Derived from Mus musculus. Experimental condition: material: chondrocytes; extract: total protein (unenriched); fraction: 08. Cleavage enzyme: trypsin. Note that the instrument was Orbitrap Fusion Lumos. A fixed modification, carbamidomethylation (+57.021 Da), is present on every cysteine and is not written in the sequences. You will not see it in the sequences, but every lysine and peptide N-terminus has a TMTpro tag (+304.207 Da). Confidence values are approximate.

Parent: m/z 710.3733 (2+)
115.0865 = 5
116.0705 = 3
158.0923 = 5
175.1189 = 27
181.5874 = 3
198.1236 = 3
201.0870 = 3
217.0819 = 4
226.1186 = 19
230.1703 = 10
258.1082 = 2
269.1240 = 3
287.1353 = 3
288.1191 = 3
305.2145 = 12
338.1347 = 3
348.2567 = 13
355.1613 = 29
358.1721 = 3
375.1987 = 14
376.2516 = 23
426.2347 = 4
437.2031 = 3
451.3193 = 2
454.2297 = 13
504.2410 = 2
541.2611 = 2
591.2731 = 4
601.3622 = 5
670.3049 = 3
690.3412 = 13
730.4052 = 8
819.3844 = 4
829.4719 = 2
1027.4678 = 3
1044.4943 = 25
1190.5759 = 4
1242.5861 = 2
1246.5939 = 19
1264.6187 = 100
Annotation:
  175.12 y1 +R
  375.20 y3 +AE
  504.24 y4 +E
  591.27 y5 +S
  690.34 y6 +V
  819.38 y7 +E
  1044.49 y9 +PQ
  376.25 b1 +A
  601.36 b3 +PQ
  730.41 b4 +E
  829.47 b5 +V
  158.09 y1-NH3
  287.14 y2-NH3
  358.17 y3-NH3
  1027.47 y9-NH3
  348.26 a1
  288.12 int(SEA)
  355.16 int(PQE)
  454.23 int(PQEV)
  541.26 int(PQEVS)
  670.30 int(PQEVSE)
  305.21 tag ion
Best match: APQEVSEAER, probability 99%
Monoisotopic mass: 1418.7326 Da
Matched intensity: 53%
Cleavages seen: 7 of 9
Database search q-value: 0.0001
Measured neutral mass: 1418.732 Da